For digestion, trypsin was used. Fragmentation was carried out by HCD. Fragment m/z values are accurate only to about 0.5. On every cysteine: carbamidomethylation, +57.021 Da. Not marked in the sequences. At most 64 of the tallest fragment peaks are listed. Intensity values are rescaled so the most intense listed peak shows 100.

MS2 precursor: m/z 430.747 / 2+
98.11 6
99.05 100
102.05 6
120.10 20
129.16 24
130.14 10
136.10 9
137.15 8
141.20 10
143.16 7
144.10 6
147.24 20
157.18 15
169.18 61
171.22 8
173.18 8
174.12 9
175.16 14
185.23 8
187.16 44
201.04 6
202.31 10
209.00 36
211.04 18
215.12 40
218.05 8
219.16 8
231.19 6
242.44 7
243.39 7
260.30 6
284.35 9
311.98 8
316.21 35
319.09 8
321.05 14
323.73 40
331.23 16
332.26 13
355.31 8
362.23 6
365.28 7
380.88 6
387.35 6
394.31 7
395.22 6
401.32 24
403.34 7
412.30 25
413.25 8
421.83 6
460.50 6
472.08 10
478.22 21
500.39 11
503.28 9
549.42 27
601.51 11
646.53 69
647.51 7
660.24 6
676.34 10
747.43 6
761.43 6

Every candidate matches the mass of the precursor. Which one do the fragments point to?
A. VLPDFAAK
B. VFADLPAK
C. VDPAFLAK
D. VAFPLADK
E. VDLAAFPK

C
Count the b and y ions that match: 4 for A, 5 for B, 11 for C, 4 for D and 7 for E.

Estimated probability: 99%
Peaks accounted for: 147.24 [y1] | 218.05 [y2] | 331.23 [y3] | 478.22 [y4] | 549.42 [y5] | 646.53 [y6] | 323.73 [y6++] | 761.43 [y7] | 215.12 [b2] | 311.98 [b3] | 129.16 [y1-H2O] | 365.28 [b4-H2O] | 187.16 [a2] | 284.35 [a3] | 355.31 [a4] | 421.83 [precursor-H2O++] | 120.10 [Imm-F] | 647.51 [y6 isotope]